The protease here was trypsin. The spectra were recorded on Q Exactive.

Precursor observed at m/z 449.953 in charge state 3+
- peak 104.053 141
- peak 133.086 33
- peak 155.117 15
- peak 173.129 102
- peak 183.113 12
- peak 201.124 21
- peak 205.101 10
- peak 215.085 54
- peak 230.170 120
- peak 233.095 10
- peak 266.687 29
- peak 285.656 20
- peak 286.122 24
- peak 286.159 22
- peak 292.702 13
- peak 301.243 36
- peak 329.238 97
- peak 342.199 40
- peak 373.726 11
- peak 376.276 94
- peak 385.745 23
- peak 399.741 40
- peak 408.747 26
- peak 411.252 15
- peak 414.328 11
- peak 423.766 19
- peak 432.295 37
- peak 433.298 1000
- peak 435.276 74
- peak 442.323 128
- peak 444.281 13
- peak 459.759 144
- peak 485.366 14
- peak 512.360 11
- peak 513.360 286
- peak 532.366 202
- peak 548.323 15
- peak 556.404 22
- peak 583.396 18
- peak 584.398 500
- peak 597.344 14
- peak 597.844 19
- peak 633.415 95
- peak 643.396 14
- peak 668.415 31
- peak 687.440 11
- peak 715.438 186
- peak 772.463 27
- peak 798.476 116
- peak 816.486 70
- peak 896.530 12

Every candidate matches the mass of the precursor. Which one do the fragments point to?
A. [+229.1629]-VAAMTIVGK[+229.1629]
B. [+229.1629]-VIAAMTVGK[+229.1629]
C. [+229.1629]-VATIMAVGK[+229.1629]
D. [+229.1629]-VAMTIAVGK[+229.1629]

B, sequence [+229.1629]-VIAAMTVGK[+229.1629].

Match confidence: 0.99
Peak annotations:
376.276,y1
433.298,y2
532.366,y3
266.687,y3 2+
633.415,y4
329.238,b1
442.323,b2
513.360,b3
584.398,b4
715.438,b5
816.486,b6
373.726,y5-H2O 2+
798.476,b6-H2O
301.243,a1
414.328,a2
485.366,a3
556.404,a4
687.440,a5
444.281,precursor-NH3 3+
173.129,int TV-CO
183.113,int TV-H2O
201.124,int TV
205.101,int MT-CO
215.085,int MT-H2O
233.095,int MT
104.053,imm M
230.170,intact tag